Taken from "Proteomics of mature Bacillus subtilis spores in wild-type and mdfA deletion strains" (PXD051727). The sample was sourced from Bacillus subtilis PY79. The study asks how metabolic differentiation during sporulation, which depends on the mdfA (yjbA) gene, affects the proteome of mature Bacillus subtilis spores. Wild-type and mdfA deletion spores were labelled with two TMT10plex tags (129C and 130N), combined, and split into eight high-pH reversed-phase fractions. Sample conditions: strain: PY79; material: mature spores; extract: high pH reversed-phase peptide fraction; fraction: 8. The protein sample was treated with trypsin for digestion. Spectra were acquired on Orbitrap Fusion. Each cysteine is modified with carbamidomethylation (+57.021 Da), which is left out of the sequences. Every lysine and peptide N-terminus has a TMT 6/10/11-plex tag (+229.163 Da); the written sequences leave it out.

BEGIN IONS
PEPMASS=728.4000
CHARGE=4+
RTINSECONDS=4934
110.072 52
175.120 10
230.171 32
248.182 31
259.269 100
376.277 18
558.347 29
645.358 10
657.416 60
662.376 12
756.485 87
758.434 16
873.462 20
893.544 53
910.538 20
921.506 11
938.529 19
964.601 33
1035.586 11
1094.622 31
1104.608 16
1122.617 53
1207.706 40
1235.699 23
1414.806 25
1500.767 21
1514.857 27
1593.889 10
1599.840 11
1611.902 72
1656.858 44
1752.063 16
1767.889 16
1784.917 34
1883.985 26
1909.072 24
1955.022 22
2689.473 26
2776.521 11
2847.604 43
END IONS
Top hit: FRELYPSIPTAVITRPNFGM(ox)LSR (high, 90%)
PTMs: oxidation on M20
Formula: C130[13C]4H213N34[15N]O35S
Calculated monoisotopic mass: 2909.5789 Da
Error: -2.7 ppm
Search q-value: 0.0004
Source protein: Putative glycerophosphodiester phosphodiesterase YhdW (yhdW, O07592)
Location: 147-169
Species: Bacillus subtilis
Residues the ladder does not order: F1-E3, L4-Y5, P9-S22
Peak labels: {"y1": 175.120, "tag ion": 230.171, "b3-NH3": 645.358, "b3": 662.376, "b4-NH3": 758.434, "y8-CH4SO": 873.462, "a5": 910.538, "b5-NH3": 921.506, "b5": 938.529, "b6": 1035.586, "a7": 1094.622, "b7-H2O": 1104.608, "b7": 1122.617, "a8": 1207.706, "b8": 1235.699, "y15-CH4SO": 1611.902, "y18-CH4SO": 1909.072}